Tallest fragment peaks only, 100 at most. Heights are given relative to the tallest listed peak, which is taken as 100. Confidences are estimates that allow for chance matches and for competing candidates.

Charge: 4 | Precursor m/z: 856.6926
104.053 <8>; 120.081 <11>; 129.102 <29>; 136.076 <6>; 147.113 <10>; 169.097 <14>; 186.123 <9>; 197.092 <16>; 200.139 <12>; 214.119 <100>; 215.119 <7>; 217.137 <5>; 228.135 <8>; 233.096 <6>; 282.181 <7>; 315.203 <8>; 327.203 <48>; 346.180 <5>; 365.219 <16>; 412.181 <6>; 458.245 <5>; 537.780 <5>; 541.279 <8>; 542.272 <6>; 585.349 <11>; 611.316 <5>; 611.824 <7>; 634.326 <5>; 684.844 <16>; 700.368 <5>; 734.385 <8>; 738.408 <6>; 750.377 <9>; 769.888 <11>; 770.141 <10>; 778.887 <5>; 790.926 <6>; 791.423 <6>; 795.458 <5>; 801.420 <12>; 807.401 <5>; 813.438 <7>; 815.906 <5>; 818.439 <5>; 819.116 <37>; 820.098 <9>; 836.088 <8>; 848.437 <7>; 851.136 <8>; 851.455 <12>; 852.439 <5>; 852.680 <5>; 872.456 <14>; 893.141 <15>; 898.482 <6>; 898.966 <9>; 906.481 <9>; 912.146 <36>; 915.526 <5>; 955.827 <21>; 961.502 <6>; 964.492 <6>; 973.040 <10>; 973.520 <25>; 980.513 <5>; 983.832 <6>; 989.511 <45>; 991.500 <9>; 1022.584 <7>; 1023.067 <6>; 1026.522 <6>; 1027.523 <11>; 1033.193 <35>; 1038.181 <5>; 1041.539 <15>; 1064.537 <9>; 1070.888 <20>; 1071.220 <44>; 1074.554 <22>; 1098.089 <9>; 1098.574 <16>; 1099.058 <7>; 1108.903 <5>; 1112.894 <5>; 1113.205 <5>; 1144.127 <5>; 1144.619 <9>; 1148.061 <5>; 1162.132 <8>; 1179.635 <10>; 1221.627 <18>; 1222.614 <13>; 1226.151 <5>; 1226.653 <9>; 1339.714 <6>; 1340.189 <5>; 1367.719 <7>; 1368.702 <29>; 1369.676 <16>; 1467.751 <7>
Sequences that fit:
* VNLMTMGPEGAKITNASQLVFFTTATDRNPAK (99%)
Elemental formula: C149H243N41O47S2
Precursor error: +2.5 ppm
Backbone bonds with an ion: 24 of 31
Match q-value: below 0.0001
Protein: Prepilin-type N-terminal cleavage/methylation domain-containing protein (Amuc_1525, B2ULF9)
Residues: 112-143
Peaks accounted for:
  104.053 immonium M
  120.081 immonium F
  129.102 y1-H2O
  147.113 y1
  169.097 internal PA
  186.123 a2
  197.092 b2-NH3
  200.139 y2-H2O
  214.119 b2
  228.135 internal NL
  233.096 internal MT
  315.203 y3
  327.203 b3
  346.180 internal LMT
  458.245 b4
  537.780 y10(2+)
  541.279 b5-H2O
  542.272 b5-NH3
  585.349 y5
  611.316 y11(2+)
  684.844 y12(2+)
  700.368 y6
  734.385 y13(2+)
  790.926 y14(2+)
  791.423 y14(2+) 13C
  801.420 y7
  852.439 prec-NH3(4+)
  872.456 y8
  893.141 y25(3+)
  898.482 y16(2+)
  912.146 y26(3+)
  955.827 y27(3+)
  973.520 y9
  989.511 y28(3+)
  1033.193 y29(3+)
  1041.539 y19(2+)
  1070.888 y30(3+)
  1071.220 y30(3+) 13C
  1074.554 y10
  1098.089 y20(2+)
  1108.903 y31(3+)
  1162.132 y21(2+)
  1221.627 y11
  1226.151 y23(2+)
  1226.653 y23(2+) 13C
  1367.719 y26(2+)
  1368.702 y12
  1467.751 y13

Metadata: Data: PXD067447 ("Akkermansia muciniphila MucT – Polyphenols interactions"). The sample comes from Akkermansia muciniphila ATCC BAA-835. Sample conditions: strain: MucT (ATCC BAA-835); material: cells; medium: basal medium; treatment: vehicle control; time: 21 h. Cleaved with trypsin. How were the spectra acquired? On Orbitrap Exploris 480, using HCD.